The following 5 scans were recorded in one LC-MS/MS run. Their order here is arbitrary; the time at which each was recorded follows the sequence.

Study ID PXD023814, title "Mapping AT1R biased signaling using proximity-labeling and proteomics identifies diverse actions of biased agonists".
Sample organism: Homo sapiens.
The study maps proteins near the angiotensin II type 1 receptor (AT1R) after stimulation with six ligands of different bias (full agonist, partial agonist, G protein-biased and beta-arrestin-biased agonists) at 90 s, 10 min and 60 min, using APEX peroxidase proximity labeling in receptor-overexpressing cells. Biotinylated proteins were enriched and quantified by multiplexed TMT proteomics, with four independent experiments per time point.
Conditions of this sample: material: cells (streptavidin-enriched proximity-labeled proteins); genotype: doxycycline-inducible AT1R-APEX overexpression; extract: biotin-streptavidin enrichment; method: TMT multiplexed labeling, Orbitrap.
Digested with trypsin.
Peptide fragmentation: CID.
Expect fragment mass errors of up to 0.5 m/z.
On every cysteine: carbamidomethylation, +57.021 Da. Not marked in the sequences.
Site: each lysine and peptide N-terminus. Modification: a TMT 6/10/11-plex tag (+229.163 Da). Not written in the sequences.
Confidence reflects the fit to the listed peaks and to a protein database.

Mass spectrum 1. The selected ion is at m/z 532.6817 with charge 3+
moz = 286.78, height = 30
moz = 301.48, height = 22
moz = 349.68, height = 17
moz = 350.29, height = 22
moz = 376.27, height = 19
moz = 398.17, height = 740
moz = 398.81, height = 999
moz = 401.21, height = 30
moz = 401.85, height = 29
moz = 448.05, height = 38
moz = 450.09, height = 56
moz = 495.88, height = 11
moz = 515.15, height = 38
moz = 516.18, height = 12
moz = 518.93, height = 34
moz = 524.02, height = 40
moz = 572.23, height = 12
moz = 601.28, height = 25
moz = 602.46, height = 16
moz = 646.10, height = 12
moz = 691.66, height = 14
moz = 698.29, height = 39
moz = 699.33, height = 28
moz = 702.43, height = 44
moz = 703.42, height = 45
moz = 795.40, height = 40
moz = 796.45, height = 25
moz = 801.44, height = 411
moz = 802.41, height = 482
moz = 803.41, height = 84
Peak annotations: 601.28 -> y3 | 698.29 -> y4 | 795.40 -> y5 | 398.17 -> y5++ | 702.43 -> b4 | 801.44 -> b5 | 401.21 -> b5++ | 796.45 -> y5 M+1
Suggested sequence: LFLVVPPPQK
Estimated probability: 99%
Elution time: 47.0 minutes

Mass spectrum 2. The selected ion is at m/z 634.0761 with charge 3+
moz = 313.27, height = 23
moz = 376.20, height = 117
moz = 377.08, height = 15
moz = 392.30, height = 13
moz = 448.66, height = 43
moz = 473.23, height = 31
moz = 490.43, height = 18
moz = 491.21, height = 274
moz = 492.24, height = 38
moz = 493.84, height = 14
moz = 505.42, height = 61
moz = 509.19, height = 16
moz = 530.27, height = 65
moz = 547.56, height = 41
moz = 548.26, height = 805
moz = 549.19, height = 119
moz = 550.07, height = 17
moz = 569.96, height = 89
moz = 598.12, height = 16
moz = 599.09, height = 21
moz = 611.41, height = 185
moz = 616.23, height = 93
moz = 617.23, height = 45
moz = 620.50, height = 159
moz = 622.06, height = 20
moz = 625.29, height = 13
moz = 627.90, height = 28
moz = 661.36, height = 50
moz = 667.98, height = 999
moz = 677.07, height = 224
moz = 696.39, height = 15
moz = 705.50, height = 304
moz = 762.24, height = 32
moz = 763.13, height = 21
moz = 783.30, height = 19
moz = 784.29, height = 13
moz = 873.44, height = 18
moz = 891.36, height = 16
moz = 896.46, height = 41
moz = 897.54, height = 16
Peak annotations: 376.20 -> y1 | 491.21 -> y2 | 548.26 -> y3 | 661.36 -> y4 | 762.24 -> y5 | 616.23 -> y9++ | 896.46 -> b6 | 448.66 -> b6++ | 505.42 -> b7++ | 569.96 -> b8++ | 620.50 -> b9++ | 677.07 -> b10++ | 705.50 -> b11++ | 473.23 -> y2-H2O | 530.27 -> y3-H2O | 611.41 -> b9-H2O++ | 667.98 -> b10-H2O++ | 377.08 -> y1 M+1 | 492.24 -> y2 M+1 | 549.19 -> y3 M+1 | 897.54 -> b6 M+1
Suggested sequence: TILLLLLETLGDK
Estimated probability: 99%
Elution time: 105.3 minutes

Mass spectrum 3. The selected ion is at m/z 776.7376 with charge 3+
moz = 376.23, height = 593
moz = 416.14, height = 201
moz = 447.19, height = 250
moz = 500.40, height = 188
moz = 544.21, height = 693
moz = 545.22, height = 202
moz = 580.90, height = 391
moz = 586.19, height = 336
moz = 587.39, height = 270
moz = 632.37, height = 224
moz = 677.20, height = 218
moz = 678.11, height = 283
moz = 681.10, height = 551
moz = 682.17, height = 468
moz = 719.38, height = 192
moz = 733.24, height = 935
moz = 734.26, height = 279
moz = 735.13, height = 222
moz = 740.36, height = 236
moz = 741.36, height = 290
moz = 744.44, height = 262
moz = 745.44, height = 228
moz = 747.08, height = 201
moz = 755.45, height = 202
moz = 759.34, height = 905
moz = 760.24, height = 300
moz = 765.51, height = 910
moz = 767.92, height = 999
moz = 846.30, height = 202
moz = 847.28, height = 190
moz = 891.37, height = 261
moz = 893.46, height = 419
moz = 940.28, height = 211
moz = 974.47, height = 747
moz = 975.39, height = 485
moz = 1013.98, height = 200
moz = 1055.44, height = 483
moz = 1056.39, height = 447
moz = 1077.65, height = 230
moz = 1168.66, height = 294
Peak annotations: 416.14 -> y3 | 544.21 -> y4 | 681.10 -> y5 | 940.28 -> y7 | 1055.44 -> y8 | 678.11 -> y10++ | 586.19 -> b3 | 733.24 -> b4 | 846.30 -> b5 | 974.47 -> b6 | 1013.98 -> b14++ | 1077.65 -> b15++ | 545.22 -> y4 M+1 | 734.26 -> b4 M+1 | 975.39 -> b6 M+1
Suggested sequence: CPVFLQWLDCVHQLQR
Estimated probability: 99%
Elution time: 60.4 minutes

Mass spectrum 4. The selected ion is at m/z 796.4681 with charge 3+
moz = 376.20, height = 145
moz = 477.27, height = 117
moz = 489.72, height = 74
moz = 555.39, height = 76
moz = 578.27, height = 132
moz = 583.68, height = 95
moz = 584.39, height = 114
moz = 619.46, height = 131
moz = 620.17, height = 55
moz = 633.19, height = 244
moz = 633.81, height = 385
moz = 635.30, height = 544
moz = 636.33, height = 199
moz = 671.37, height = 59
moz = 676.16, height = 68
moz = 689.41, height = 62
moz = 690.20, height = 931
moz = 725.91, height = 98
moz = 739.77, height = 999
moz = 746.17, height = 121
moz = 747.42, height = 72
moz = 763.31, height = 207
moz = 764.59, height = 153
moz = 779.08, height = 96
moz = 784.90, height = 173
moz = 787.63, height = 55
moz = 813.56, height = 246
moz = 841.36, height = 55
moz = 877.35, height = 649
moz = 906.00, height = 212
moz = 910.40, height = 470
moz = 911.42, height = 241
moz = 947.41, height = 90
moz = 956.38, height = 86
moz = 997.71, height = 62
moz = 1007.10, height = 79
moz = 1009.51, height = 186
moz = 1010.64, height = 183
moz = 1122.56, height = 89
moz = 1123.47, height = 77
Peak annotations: 376.20 -> y1 | 477.27 -> y2 | 578.27 -> y3 | 635.30 -> y4 | 763.31 -> y5 | 910.40 -> y6 | 1009.51 -> y7 | 1122.56 -> y8 | 584.39 -> b3 | 841.36 -> b6 | 489.72 -> b7++ | 555.39 -> b8++ | 583.68 -> b9++ | 633.81 -> b10++ | 690.20 -> b11++ | 739.77 -> b12++ | 877.35 -> b14++ | 906.00 -> b15++ | 956.38 -> b16++ | 997.71 -> b17-H2O++ | 947.41 -> b16-NH3++ or b16-H2O++ | 636.33 -> y4 M+1 | 911.42 -> y6 M+1 | 1123.47 -> y8 M+1
Suggested sequence: IQLAVSHMGVLVFQGTTK
Estimated probability: 99%
Elution time: 51.9 minutes

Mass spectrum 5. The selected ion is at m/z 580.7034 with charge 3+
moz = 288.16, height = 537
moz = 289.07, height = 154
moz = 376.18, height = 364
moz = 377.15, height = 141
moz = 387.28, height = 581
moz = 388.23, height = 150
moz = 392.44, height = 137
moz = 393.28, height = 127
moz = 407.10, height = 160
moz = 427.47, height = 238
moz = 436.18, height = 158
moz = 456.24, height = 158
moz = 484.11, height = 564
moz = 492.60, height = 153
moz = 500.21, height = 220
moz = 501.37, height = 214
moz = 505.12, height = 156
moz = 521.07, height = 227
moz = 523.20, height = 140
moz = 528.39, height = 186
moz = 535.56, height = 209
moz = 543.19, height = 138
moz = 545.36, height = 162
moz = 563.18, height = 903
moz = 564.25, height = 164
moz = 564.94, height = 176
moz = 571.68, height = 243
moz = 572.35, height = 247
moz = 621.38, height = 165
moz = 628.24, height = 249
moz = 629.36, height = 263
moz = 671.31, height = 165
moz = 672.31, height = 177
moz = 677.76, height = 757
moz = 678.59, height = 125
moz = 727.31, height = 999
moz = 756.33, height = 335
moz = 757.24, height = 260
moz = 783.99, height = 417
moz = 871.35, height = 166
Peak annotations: 288.16 -> y2 | 387.28 -> y3 | 500.21 -> y4 | 628.24 -> y5 | 756.33 -> y6 | 535.56 -> y9++ | 543.19 -> b3 | 671.31 -> b4 | 871.35 -> b6 | 436.18 -> b6++ | 492.60 -> b7++ | 677.76 -> b10++ | 727.31 -> b11++ | 783.99 -> b12++ | 388.23 -> y3 M+1
Suggested sequence: TLVQLSLQQLVLR
Estimated probability: 99%
Elution time: 59.8 minutes